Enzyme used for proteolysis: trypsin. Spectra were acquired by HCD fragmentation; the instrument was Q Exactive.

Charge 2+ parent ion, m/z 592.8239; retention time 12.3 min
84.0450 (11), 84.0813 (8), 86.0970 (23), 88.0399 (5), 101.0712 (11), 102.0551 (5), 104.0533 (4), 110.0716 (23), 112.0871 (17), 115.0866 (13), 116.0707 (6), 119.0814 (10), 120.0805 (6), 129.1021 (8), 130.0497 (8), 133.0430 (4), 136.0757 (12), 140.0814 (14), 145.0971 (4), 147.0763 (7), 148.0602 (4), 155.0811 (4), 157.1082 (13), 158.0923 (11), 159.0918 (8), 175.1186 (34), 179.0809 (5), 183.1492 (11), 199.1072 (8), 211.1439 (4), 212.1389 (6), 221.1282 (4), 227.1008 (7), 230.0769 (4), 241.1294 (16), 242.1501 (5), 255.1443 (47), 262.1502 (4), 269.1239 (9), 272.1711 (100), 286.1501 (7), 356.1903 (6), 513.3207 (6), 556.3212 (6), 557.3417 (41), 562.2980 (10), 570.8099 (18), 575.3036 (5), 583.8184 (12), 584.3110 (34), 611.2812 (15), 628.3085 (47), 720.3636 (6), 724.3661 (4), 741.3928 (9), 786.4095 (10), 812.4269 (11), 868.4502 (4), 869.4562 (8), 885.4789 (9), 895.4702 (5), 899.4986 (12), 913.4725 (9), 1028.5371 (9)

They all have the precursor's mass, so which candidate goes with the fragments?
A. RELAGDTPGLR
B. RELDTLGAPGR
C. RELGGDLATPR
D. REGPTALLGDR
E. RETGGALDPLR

C - RELGGDLATPR. Ion types: b and y; matched: 6 for A, 5 for B, 11 for C, 4 for D and 4 for E.

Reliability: near certain
Peak annotations: 84.0450 -> E-18 immonium, 86.0970 -> L/I immonium, 88.0399 -> D immonium, 102.0551 -> E immonium, 112.0871 -> R-17 immonium, 157.1082 -> y1-18, 158.0923 -> y1-17, 175.1186 -> y1, 199.1072 -> int TP, 230.0769 -> int GGD, 255.1443 -> y2-17, 269.1239 -> b2-17, 272.1711 -> y2, 286.1501 -> b2, 356.1903 -> y3-17, 557.3417 -> y5, 583.8184 -> p-18^2, 584.3110 -> p-17^2, 611.2812 -> b6-17, 628.3085 -> b6, 724.3661 -> b7-17, 741.3928 -> b7, 786.4095 -> y8, 812.4269 -> b8, 885.4789 -> a9, 895.4702 -> b9-18, 899.4986 -> y9, 913.4725 -> b9, 1028.5371 -> y10